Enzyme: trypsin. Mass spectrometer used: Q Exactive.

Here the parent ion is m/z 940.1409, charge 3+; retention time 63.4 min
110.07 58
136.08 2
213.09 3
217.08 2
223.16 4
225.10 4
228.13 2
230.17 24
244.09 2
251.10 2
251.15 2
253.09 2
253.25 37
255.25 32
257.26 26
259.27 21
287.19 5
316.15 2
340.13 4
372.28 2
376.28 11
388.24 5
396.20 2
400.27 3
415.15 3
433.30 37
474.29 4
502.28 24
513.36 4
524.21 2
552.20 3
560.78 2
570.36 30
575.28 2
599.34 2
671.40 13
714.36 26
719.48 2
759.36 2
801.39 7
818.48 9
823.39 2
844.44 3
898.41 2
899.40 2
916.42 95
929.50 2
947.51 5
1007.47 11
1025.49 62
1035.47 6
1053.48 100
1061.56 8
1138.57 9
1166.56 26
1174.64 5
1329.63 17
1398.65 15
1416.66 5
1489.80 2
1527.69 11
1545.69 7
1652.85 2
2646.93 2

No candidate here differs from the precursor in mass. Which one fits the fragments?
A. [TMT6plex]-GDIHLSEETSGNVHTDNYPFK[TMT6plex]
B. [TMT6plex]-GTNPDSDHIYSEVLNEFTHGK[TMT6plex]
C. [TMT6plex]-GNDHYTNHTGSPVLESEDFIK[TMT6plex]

B. For the b and y ions, the match counts are 2 for A, 21 for B and 2 for C.

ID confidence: high, 99%
Fragment assignments: {"1053.48": "b8", "916.42": "b7", "1025.49": "a8", "110.07": "imm(H)", "433.30": "y2", "570.36": "y3", "1166.56": "b9", "714.36": "b5", "502.28": "b3", "230.17": "cleaved tag", "1329.63": "b10", "1398.65": "b11-H2O", "671.40": "y4", "376.28": "y1", "1527.69": "b12-H2O", "1138.57": "a9", "818.48": "y5", "1061.56": "y7", "801.39": "b6", "1545.69": "b12", "1035.47": "b8-H2O", "388.24": "b2", "947.51": "y6", "1174.64": "y8", "1416.66": "b11", "287.19": "b1", "225.10": "int DH-CO", "474.29": "a3", "340.13": "int SDH", "223.16": "int HI-CO", "552.20": "int PDSDH", "415.15": "int PDSD", "213.09": "int PD", "244.09": "int NE", "253.09": "int DH", "136.08": "imm(Y)", "1652.85": "y12", "228.13": "int LN", "929.50": "y6-H2O", "251.15": "int HI", "898.41": "b7-H2O", "899.40": "b7-NH3", "599.34": "b4", "251.10": "int YS", "316.15": "int SEV", "217.08": "int SE"}